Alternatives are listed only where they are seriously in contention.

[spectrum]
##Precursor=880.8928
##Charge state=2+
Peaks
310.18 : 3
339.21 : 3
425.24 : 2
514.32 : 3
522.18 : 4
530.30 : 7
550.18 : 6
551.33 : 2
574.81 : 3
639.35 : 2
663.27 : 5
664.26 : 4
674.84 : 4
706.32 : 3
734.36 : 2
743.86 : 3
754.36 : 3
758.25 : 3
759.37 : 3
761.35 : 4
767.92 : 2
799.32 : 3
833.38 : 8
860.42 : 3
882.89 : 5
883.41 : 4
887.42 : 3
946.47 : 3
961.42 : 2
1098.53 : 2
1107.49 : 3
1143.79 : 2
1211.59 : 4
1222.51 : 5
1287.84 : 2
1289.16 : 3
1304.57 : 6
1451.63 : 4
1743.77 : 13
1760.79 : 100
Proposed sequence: DC[Carbamidomethyl]HHLGIQNNFDYK [90%]
Molecular formula: C76H109N23O24S
Explained intensity: 59%
Source protein: Deoxynucleoside triphosphate triphosphohydrolase SAMHD1 (SAMHD1, Q9Y3Z3)
Residues: 319-332
Protein's organism: Homo sapiens
Precursor neutral mass: 1759.771 Da
Fragment assignments: y2 = 310.18 | b4 = 550.18 | b5 = 663.27 | y11^2+ = 674.84 | y12-18^2+ = 734.36 | b13-17^2+ = 799.32 | b7 = 833.38 | b8 = 961.42 | y9 = 1098.53 | y10 = 1211.59 | b12 = 1451.63 | parent = 1760.79

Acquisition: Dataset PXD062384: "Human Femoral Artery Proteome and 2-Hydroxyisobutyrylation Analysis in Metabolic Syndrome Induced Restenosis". The sample was obtained from Homo sapiens. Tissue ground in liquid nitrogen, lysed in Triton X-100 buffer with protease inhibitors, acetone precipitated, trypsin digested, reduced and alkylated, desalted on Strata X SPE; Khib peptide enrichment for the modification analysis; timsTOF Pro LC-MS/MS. The proteins were cleaved with trypsin. Spectra were acquired on timsTOF Pro. Note that fragments of known charge are reported as if singly charged.